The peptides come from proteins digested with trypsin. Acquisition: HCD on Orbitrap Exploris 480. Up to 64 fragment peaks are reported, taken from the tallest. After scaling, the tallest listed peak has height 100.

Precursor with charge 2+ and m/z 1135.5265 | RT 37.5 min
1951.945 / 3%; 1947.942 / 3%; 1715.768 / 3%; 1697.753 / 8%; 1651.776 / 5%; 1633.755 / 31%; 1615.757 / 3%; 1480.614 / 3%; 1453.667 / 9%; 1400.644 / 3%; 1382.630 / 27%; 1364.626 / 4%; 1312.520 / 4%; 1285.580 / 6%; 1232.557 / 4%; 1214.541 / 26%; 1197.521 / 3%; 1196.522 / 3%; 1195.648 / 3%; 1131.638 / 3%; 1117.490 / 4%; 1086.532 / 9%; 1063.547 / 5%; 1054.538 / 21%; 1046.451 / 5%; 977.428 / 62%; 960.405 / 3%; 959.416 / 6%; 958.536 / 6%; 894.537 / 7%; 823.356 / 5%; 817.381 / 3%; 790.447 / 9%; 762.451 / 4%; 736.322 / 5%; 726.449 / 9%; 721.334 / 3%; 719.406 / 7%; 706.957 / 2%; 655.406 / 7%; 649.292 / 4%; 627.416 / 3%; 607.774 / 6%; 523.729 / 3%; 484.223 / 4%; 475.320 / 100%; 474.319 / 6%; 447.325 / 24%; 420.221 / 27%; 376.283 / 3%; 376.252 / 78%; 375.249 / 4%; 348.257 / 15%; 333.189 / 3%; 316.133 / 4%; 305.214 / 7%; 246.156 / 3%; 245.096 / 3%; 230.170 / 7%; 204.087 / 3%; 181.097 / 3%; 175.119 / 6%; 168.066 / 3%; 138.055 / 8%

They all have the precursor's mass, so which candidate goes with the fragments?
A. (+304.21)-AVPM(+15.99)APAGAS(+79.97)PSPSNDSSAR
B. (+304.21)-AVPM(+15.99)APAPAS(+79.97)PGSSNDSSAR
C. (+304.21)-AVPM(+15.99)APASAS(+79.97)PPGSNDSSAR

The answer is B. In terms of matched b and y ions, the counts are 13 for A, 15 for B and 13 for C.

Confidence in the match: 99%
Ion assignments: 175.119 = y1; 245.096 = internal-PM(+15.99); 246.156 = y2; 305.214 = cleaved tag; 316.133 = internal-PM(+15.99)A; 333.189 = y3; 348.257 = a1; 376.252 = b1; 420.221 = y4; 447.325 = a2; 475.320 = b2; 484.223 = internal-PM(+15.99)APA; 523.729 = y11-H3PO4++; 607.774 = y13-H3PO4++; 649.292 = y6; 655.406 = b4-CH4SO; 719.406 = b4; 726.449 = b5-CH4SO; 736.322 = y7; 762.451 = a5; 790.447 = b5; 823.356 = y8; 894.537 = b7-CH4SO; 958.536 = b7; 959.416 = y10-H2O; 960.405 = y10-NH3; 977.428 = y10; 1046.451 = y11-H3PO4; 1086.532 = parent-H3PO4++; 1117.490 = y12-H3PO4; 1195.648 = b10-H3PO4; 1214.541 = y13-H3PO4; 1285.580 = y14-H3PO4; 1312.520 = y13; 1382.630 = y15-H3PO4; 1453.667 = y16-H3PO4; 1480.614 = y15; 1697.753 = y18-H3PO4